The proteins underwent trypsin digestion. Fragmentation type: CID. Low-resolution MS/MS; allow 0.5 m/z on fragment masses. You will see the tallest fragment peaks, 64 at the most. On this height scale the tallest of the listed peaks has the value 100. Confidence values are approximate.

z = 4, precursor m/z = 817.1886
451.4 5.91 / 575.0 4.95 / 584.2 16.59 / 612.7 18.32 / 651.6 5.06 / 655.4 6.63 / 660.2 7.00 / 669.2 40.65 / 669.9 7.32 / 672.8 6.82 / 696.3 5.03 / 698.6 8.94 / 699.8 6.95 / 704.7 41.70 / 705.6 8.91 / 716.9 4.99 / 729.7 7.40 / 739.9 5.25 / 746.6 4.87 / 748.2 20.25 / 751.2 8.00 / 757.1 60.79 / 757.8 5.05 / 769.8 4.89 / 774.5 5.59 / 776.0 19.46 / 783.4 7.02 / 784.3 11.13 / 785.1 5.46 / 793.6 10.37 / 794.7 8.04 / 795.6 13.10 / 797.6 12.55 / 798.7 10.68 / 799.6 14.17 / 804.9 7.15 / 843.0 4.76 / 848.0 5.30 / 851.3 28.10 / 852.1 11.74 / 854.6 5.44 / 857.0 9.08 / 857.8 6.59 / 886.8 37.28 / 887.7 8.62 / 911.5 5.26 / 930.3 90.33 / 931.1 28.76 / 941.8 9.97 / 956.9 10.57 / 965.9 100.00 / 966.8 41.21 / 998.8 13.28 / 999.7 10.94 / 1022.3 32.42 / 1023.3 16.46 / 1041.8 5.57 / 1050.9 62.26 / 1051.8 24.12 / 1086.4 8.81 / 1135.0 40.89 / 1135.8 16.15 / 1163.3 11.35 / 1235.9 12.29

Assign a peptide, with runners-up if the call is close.
TGKKVAIVGSGPAGLASADQLNQAGHSVTVFER
P(correct): 99%
Competing matches: none in contention

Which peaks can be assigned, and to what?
[(451.4, "y3"), (584.2, "b13^2"), (612.7, "b14^2"), (669.2, "b15^2"), (672.8, "y12^2"), (698.6, "b7"), (704.7, "b16^2"), (748.2, "b17^2"), (757.1, "y22^3"), (774.5, "b18-H2O^2"), (776.0, "y23^3"), (783.4, "b18^2"), (793.6, "y14^2"), (797.6, "b8"), (854.6, "b9"), (857.0, "y26^3"), (886.8, "y16^2"), (930.3, "y17^2"), (965.9, "y18^2"), (998.8, "b11"), (1022.3, "y19^2"), (1050.9, "y20^2"), (1086.4, "y21^2"), (1135.0, "y22^2"), (1163.3, "y23^2")]

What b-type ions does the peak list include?
b7, b8, b9, b11, b13, b14, b15, b16, b17 and b18.

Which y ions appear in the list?
y3, y12, y14, y16, y17, y18, y19, y20, y21, y22, y23 and y26.

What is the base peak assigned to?
Peak at m/z 965.9, assigned y18^2: the last 18 residues (ASADQLNQAGHSVTVFER), charge 2+.